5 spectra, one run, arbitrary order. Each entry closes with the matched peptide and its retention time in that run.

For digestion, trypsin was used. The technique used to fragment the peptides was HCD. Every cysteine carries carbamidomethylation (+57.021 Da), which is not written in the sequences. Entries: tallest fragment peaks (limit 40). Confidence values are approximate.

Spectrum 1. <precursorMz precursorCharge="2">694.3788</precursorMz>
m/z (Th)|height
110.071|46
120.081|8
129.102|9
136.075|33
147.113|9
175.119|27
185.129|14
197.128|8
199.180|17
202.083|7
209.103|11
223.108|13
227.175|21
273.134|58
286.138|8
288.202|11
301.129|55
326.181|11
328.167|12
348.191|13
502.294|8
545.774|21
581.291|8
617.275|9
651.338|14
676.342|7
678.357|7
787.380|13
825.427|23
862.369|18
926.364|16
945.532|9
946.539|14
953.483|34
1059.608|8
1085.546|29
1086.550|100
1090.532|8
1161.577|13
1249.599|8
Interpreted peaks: y1 +R 175.119, y2 +L 288.202, y5 +FNE 678.357, y6 +F 825.427, y7 +Q 953.483, y8 +H 1090.532, y8++ 545.774, y9 +A 1161.577, y9++ 581.291, b2 +IL 227.175, a2 199.180, imm(H) 110.071, imm(F) 120.081
Peptide matches:
* ILAHQFFNELR - 0.99
tR = 81.2 min

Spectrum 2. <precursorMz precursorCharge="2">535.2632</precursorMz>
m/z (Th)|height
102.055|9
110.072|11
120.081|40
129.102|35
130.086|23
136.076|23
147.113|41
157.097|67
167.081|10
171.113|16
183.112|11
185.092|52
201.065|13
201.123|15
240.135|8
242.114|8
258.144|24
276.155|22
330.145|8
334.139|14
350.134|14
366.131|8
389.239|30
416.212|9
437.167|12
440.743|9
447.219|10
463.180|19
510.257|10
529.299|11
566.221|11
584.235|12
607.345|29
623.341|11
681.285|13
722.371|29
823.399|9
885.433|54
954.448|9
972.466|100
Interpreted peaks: y1 +K 147.113, y2 +E 276.155, b3 +YSD 366.131, b4 +A 437.167, b5 +F 584.235, y1-H2O 129.102, y1-NH3 130.086, y2-H2O 258.144, b5-H2O 566.221, DAF internal 334.139, imm(E) 102.055, imm(F) 120.081, imm(Y) 136.076
Peptide matches:
* YSDAFIPEK - 0.90
tR = 77.5 min

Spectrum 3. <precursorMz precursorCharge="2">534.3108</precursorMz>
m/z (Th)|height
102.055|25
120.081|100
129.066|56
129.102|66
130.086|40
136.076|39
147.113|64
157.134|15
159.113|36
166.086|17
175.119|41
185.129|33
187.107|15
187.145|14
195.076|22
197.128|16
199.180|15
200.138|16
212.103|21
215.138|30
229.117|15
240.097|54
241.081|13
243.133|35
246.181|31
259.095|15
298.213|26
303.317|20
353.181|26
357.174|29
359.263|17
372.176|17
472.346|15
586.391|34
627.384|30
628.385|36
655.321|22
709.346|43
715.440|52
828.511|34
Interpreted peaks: y1 +K 147.113, y2 +V 246.181, y3 +L 359.263, y4 +L 472.346, y5 +N 586.391, y6 +E 715.440, y7 +L 828.511, b2 +(pyro)-QQ 240.097, b3 +L 353.181, b6 +ENL 709.346, y1-H2O 129.102, y1-NH3 130.086, a2 212.103, LEN internal 357.174, imm(E) 102.055
Peptide matches:
* (pyro)-QQLENLLVK - 0.99
tR = 109.4 min

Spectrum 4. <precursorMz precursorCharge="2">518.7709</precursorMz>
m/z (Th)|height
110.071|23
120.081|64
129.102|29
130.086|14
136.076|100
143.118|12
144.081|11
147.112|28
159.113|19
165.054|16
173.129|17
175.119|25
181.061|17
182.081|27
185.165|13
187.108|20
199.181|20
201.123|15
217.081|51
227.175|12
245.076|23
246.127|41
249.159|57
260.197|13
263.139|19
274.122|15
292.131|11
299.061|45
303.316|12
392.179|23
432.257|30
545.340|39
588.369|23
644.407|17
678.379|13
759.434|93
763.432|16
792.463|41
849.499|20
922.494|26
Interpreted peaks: y1 +K 147.112, y2 +L 260.197, y5 +SQI 588.369, y7 +GF 792.463, b2 +DE 245.076, y1-H2O 129.102, y1-NH3 130.086, a2 217.081, GFS internal 292.131, imm(F) 120.081
Peptide matches:
* DEGFSQILK - 0.99
tR = 85.8 min

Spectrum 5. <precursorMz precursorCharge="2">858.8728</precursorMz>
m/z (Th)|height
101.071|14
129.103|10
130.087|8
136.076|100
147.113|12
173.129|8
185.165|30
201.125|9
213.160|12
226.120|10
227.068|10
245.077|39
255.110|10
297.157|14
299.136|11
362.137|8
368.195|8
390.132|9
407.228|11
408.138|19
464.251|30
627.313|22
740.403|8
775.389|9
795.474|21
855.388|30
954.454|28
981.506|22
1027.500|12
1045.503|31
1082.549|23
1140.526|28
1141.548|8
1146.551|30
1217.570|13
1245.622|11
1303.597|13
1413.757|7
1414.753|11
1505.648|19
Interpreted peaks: y1 +K 147.113, y3 +PY 407.228, y4 +G 464.251, y5 +Y 627.313, y6 +I 740.403, y9 +GTM(ox) 1045.503, y10 +T 1146.551, b2 +ED 245.077, b3 +Y 408.138, y1-H2O 129.103, y1-NH3 130.087, y9-CH4SO 981.506, y9-H2O 1027.500, y10-CH4SO 1082.549, y11-CH4SO 1245.622, b2-H2O 227.068, b3-H2O 390.132, imm(Y) 136.076
Peptide matches:
* EDYYTGTM(ox)IYGPYK - 0.99
tR = 87.0 min